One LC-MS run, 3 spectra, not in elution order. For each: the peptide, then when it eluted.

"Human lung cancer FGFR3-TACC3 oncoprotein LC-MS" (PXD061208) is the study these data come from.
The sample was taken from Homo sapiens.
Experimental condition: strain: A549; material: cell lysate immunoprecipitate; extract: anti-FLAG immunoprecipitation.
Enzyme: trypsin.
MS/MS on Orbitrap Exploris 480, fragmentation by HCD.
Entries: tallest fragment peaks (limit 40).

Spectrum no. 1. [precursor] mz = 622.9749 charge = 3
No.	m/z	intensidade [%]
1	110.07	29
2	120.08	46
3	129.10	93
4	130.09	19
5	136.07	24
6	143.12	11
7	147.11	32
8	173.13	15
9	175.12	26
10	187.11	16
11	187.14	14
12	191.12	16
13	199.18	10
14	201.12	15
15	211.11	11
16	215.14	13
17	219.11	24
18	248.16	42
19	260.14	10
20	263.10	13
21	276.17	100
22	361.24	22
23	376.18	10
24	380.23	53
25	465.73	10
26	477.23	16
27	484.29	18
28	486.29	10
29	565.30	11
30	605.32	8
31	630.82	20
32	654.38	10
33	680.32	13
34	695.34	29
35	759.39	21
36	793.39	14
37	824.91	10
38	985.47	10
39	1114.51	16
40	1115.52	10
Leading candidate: FAMKEMGTPDVRIDTR, probability 0.99
Labelled peaks:
* 120.08 = imm. F
* 175.12 = y1+
* 191.12 = a2+
* 219.11 = b2+
* 276.17 = y2+
* 380.23 = y6++
* 484.29 = internal-DVRI
* 565.30 = y10++
* 630.82 = y11++
* 695.34 = y12++
* 759.39 = y13++
* 824.91 = y14++
Recorded at 32.4 min

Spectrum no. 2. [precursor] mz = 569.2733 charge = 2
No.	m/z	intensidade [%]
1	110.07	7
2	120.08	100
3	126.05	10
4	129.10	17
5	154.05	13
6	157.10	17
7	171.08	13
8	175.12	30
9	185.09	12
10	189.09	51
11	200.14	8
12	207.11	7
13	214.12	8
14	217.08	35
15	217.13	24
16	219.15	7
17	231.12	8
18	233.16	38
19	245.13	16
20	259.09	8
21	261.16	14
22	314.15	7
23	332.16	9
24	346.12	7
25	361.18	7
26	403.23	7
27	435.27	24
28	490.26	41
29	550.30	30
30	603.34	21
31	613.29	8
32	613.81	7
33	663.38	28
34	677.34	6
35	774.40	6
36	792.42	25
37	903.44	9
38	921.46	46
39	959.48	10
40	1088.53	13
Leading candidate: SEEEIDFLR, probability 0.99
Labelled peaks:
* 120.08 = imm. F
* 175.12 = y1+
* 189.09 = a2+
* 217.08 = b2+
* 259.09 = internal-EE
* 346.12 = b3+
* 435.27 = y3+
* 550.30 = y4+
* 663.38 = y5+
* 774.40 = y6-H2O+
* 792.42 = y6+
* 903.44 = y7-H2O+
* 921.46 = y7+
Probably mixed in: LFSPFVNIKHENNQISVER (4+, m/z 568.55): b2+ 261.16, y3+ 403.23, y4+ 490.26, y5+ 603.34, y8+ 959.48, y9+ 1088.53
Recorded at 37.0 min

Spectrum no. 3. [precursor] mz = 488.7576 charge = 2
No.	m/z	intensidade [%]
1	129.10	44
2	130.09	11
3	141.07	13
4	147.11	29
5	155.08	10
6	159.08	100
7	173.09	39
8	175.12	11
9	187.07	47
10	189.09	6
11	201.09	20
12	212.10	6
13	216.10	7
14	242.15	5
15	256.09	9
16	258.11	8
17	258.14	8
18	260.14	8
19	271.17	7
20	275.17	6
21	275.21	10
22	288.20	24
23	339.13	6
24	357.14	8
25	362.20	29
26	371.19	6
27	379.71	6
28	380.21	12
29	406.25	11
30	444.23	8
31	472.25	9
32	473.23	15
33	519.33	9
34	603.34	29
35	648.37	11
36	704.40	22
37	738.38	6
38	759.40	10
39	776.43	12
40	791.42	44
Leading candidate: AEQEIMKK, probability 0.99
Labelled peaks:
* 129.10 = y1-H2O+
* 130.09 = y1-NH3+
* 147.11 = y1+
* 173.09 = a2+
* 201.09 = b2+
* 275.21 = y2+
* 371.19 = internal-QEI
* 379.71 = y6-H2O++
* 380.21 = y6-NH3++
* 406.25 = y3+
* 444.23 = y7-H2O++
* 519.33 = y4+
* 648.37 = y5+
* 759.40 = y6-NH3+
* 776.43 = y6+
Recorded at 13.0 min